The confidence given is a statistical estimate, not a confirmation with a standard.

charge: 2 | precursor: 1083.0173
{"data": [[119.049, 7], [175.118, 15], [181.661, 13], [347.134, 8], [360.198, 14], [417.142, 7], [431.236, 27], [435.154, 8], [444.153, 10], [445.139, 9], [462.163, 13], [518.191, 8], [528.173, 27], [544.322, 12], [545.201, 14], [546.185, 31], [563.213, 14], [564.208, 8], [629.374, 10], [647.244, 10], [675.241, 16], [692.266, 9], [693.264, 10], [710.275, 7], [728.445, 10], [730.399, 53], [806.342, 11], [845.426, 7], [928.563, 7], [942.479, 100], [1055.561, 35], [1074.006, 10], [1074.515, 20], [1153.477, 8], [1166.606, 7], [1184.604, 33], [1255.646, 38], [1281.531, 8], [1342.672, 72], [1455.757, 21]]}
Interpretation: QW[Dioxidation]DTFLSAELPDWLAANR (prob. 90%)
Formula: C98H141N25O31
Explained intensity: 80%
Bonds covered: 15 of 17
Protein match: MPT51/MPB51 antigen (mpt51, P9WQN7)
Residues: 115-132
Protein's organism: Mycobacterium tuberculosis
Observed mass: 2164.020 Da
Order not shown by the fragments: Q1-W2, A16-N17
Peak labels: 175.12: y(1), 347.13: b(2), 360.20: y(3), 417.14: internal W[Dioxidation]DT-H2O, 431.24: y(4), 435.15: internal W[Dioxidation]DT, 444.15: b(3)-H2O, 445.14: b(3)-NH3, 462.16: b(3), 544.32: y(5), 545.20: b(4)-H2O, 546.19: b(4)-NH3, 563.21: b(4), 692.27: b(5)-H2O, 710.28: b(5), 730.40: y(6), 806.34: b(6)-NH3, 845.43: y(7), 942.48: y(8), 1055.56: y(9), 1074.01: parent-H2O 2+, 1074.52: parent-H2O 2+ isotope, 1184.60: y(10), 1255.65: y(11), 1342.67: y(12), 1455.76: y(13)

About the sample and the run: Origin (species): Mycobacterium tuberculosis H37Rv. Protease used: trypsin. Mass spectrometer used: Orbitrap Eclipse.